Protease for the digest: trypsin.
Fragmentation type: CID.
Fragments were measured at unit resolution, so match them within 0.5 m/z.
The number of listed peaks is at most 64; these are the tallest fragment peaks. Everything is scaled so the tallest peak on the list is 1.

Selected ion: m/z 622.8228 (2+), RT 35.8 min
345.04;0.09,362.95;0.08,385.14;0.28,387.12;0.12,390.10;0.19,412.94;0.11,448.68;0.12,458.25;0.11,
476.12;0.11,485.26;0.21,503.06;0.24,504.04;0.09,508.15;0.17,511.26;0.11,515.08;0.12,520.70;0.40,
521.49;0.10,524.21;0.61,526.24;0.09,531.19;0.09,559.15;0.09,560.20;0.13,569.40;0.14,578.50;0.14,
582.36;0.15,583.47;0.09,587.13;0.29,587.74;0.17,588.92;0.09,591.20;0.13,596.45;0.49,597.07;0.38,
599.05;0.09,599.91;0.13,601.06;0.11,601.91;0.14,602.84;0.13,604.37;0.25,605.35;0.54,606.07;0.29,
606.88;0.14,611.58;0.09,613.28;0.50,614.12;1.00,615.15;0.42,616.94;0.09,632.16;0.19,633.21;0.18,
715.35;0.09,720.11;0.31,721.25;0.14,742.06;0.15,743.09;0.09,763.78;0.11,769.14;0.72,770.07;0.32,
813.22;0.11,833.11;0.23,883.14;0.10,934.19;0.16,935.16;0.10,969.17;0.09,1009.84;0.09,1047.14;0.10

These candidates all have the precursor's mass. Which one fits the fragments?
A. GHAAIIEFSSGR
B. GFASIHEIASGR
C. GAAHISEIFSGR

B fits best.

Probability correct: 0.99
Explained peaks: 345.04 is b4-H2O; 362.95 is b4; 385.14 is y7^2; 390.10 is y4; 476.12 is b5; 503.06 is y5; 504.04 is y5+i; 520.70 is y10^2; 632.16 is y6; 742.06 is b7; 743.09 is b7+i; 769.14 is y7; 770.07 is y7+i; 969.17 is y9